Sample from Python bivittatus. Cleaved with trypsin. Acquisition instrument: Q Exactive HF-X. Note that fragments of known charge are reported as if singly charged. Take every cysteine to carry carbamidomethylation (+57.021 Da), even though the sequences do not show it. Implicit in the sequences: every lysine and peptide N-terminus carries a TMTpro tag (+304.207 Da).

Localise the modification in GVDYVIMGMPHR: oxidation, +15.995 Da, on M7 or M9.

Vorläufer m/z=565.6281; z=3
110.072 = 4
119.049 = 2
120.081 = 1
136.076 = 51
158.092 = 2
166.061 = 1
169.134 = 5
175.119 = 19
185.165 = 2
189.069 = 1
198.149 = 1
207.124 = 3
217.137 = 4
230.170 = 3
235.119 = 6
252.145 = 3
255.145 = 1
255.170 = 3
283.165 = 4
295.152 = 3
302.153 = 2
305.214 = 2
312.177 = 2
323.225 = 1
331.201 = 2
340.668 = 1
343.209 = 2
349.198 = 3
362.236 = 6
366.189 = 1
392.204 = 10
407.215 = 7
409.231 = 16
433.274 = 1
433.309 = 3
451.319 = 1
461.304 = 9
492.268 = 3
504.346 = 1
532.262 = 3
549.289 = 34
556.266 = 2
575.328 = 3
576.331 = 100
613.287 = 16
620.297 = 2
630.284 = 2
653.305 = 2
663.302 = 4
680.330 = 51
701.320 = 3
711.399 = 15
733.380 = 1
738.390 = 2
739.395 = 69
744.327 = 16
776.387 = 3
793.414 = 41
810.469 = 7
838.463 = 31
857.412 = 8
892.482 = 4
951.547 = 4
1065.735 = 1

The modification sits at M9, so the peptide is GVDYVIMGM(+15.99)PHR. M9 fits y4 at 556.266 and y5 at 613.287; the alternative, M7, fails to.

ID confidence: near certain, 99%
Fragment annotation: 110.072 imm(H), 136.076 imm(Y), 158.092 y1-NH3, 175.119 y1, 189.069 MG internal, 207.124 PH-CO internal, 235.119 PH internal, 295.152 y2-NH3, 302.153 IMG internal, 305.214 whole tag, 312.177 y2, 362.236 b1, 392.204 y3-NH3, 409.231 y3, 433.309 a2, 461.304 b2, 492.268 y4-CH4SO, 549.289 y5-CH4SO, 556.266 y4, 576.331 b3, 613.287 y5, 680.330 y6-CH4SO, 711.399 a4, 739.395 b4, 744.327 y6, 793.414 y7-CH4SO, 810.469 a5, 838.463 b5, 857.412 y7, 892.482 y8-CH4SO, 951.547 b6